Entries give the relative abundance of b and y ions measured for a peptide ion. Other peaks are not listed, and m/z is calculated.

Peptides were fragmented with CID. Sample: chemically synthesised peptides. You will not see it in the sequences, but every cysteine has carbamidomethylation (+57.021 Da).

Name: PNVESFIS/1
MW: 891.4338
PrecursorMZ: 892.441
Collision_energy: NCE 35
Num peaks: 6
311.17 110 b3
440.21 350 b4
527.25 230 b5
674.31 639 b6
681.35 20 y6
787.40 999 b7

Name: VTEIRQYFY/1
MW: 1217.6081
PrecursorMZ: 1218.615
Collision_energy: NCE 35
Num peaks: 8
599.35 140 b5
727.41 40 b6
776.37 40 y5
889.46 999 y6
890.47 80 b7
1018.50 20 y7
1037.54 160 b8
1119.55 10 y8

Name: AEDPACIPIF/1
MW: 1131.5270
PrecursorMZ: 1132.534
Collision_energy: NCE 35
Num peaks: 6
489.31 20 y4
644.23 20 b6
757.32 999 b7
817.43 40 y7
854.37 10 b8
967.46 140 b9

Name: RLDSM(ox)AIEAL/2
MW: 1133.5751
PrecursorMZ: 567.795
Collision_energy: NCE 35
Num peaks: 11
203.14 60 y2
332.18 80 y3
402.21 80 b7^2
445.27 40 y4
466.73 320 b8^2
502.25 999 b9^2
619.29 20 b5
690.32 40 b6
803.41 220 b7
932.45 210 b8
1003.49 90 b9

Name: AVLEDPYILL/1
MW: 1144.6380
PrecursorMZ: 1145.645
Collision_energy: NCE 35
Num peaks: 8
528.27 20 b5
618.39 160 y5
733.41 30 y6
788.38 130 b7
862.46 20 y7
901.47 999 b8
975.54 40 y8
1014.55 819 b9

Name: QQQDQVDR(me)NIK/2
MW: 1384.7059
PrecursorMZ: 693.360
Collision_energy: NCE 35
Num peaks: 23
260.20 50 y2
374.24 110 y3
379.73 10 y6^2
443.76 480 y7^2
500.21 170 b4
501.27 20 y8^2
506.74 50 b8^2
544.36 999 y4
565.30 130 y9^2
620.31 300 b10^2
628.27 200 b5
629.33 300 y10^2
659.38 380 y5
727.34 40 b6
758.45 60 y6
842.36 460 b7
886.51 589 y7
1001.54 120 y8
1012.48 400 b8
1126.52 20 b9
1129.60 90 y9
1239.61 110 b10
1257.65 10 y10